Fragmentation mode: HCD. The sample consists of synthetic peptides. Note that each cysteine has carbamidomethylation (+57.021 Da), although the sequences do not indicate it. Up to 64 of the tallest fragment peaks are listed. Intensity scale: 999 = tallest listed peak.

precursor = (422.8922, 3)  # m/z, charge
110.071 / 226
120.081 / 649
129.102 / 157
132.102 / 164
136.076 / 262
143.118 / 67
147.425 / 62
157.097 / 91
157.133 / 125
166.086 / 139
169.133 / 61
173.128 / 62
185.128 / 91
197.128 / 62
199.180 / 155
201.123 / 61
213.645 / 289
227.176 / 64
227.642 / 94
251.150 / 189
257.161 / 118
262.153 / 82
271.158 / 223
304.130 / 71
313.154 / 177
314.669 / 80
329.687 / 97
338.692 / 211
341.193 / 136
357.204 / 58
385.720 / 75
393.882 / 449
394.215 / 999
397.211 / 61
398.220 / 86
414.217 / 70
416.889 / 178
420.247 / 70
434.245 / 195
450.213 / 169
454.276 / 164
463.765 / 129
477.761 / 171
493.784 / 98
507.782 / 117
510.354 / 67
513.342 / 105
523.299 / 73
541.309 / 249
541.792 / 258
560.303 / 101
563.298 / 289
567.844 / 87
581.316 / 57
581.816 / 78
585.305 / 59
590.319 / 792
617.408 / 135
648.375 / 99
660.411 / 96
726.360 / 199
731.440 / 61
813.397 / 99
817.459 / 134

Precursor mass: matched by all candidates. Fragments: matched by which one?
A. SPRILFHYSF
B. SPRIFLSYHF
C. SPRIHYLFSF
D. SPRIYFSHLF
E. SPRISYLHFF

SPRISYLHFF (E). Compare the matched b and y ions: 8 for A, 7 for B, 9 for C, 7 for D and 15 for E.

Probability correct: 0.99
Fragment matches:
- y9++, 590.319
- immonium F, 120.081
- y9+++, 393.882
- y4, 563.298
- immonium Y, 136.076
- y8++, 541.792
- b5, 541.309
- immonium H, 110.071
- b5++, 271.158
- y5, 726.360
- int(LH), 251.150
- p-H2O+++, 416.889
- y2, 313.154
- b8++, 477.761
- y3, 450.213
- b4, 454.276
- y1, 166.086
- b3, 341.193
- b7, 817.459
- y6, 813.397
- b4++, 227.642
- a2, 157.097
- int(LHF), 398.220
- b5-H2O++, 262.153
- y9-H2O++ isotope, 581.816
- b5-H2O, 523.299
- int(IS-CO), 173.128
- int(IS), 201.123
- y9-H2O++, 581.316